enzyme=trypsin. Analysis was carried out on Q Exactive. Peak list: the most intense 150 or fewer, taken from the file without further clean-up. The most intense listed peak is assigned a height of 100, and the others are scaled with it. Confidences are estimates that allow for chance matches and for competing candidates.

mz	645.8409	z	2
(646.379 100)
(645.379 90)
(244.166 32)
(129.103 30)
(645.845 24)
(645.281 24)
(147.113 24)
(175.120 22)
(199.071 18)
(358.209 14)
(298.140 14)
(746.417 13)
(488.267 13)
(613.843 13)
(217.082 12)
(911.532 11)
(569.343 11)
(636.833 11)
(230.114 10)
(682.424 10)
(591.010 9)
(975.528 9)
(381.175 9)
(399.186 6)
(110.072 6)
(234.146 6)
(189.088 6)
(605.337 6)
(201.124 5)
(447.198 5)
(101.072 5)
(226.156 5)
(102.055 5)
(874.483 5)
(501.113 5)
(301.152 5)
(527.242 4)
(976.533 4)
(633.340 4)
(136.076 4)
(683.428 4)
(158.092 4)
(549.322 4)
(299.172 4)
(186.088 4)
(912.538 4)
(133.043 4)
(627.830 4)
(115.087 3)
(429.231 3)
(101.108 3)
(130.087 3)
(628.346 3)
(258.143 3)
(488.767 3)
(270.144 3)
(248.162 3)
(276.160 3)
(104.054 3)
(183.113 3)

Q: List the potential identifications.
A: ESVTQIM[Oxidation]KNPK, very strong

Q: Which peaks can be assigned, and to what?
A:
| m/z | ion |
|---|---|
| 244.166 | y2 |
| 129.103 | y1-H2O |
| 645.845 | parent++ |
| 147.113 | y1 |
| 199.071 | b2-H2O |
| 358.209 | y3 |
| 298.140 | b3-H2O |
| 746.417 | y6 |
| 488.267 | y8++ |
| 613.843 | parent-CH4SO++ |
| 217.082 | b2 |
| 911.532 | y8-CH4SO |
| 569.343 | y5-CH4SO |
| 636.833 | parent-H2O++ |
| 230.114 | internal TQ |
| 682.424 | y6-CH4SO |
| 975.528 | y8 |
| 399.186 | b4-H2O |
| 189.088 | a2 |
| 201.124 | internal VT |
| 101.072 | immonium Q |
| 226.156 | y2-H2O |
| 102.055 | a1 |
| 874.483 | y7 |
| 527.242 | b5-H2O |
| 976.533 | y8 M+1 |
| 633.340 | y5 |
| 683.428 | y6-CH4SO M+1 |
| 912.538 | y8-CH4SO M+1 |
| 429.231 | y7-NH3++ |
| 101.108 | immonium K |
| 130.087 | y1-NH3 |
| 488.767 | y8++ M+1 |
| 104.054 | immonium M |
| 183.113 | internal VT-H2O |